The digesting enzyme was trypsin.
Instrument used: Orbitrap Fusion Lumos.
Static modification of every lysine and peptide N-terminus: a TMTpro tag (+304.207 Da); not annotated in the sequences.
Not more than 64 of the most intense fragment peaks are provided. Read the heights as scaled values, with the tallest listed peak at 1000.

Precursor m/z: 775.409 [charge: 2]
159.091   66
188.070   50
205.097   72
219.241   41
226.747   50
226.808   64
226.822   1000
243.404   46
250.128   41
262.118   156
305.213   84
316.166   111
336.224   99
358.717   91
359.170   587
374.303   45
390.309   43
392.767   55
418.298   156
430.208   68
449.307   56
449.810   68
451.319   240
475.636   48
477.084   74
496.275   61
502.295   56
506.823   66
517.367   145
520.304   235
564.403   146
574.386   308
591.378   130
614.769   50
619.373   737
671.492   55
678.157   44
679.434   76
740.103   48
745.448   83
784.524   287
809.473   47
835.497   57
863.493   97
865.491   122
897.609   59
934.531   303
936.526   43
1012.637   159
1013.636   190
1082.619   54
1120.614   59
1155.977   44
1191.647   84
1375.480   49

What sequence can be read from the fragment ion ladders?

A precursor at m/z 775.409 with charge 2+ means a neutral mass of 1548.803 Da.

y-ion series, C-terminus onward, starting at 19.018 (water plus a proton):
y1 205.097: +186.079 = W
y2 262.118: +57.021 = G
y3 359.170: +97.052 = P
y4 430.208: +71.038 = A
MH+ exceeds the last y ion by 1119.60, corresponding to an unassigned stretch

Series: b; read from: N-terminus; start: a proton (1.007):
b2 520.304: +519.297 = a gap (could be N + T, or Q + S, after taking off the terminal +304.21, in either order)
b3 619.373: +99.069 = V
b5 863.493: +244.120 = a gap (could be F + P, or L/I + M, in either order)
b6 934.531: +71.038 = A
b7 1120.614: +186.083 = W
b8 1191.647: +71.033 = A
Delta (MH+ - H2O - last b): 340.15 = an unassigned stretch

Together the steps give <gap 519.297>V<gap 244.120>AWAPGW, with each open stretch written as its mass.

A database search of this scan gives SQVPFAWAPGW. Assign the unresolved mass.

519.297 Da is [TMTpro]-SQ, whose residues add up to 519.298.
244.120 Da is PF, whose residues add up to 244.121.
Its calculated mass is 1548.805 Da, and the precursor gives 1548.803.

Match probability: 99%
Fragment annotation:
159.091	imm. W
205.097	y_1
262.118	y_2
305.213	tag ion
316.166	int(PFA)
359.170	y_3
430.208	y_4
502.295	b_2-H2O
520.304	b_2
591.378	a_3
619.373	b_3
835.497	a_5
863.493	b_5
934.531	b_6
1120.614	b_7
1191.647	b_8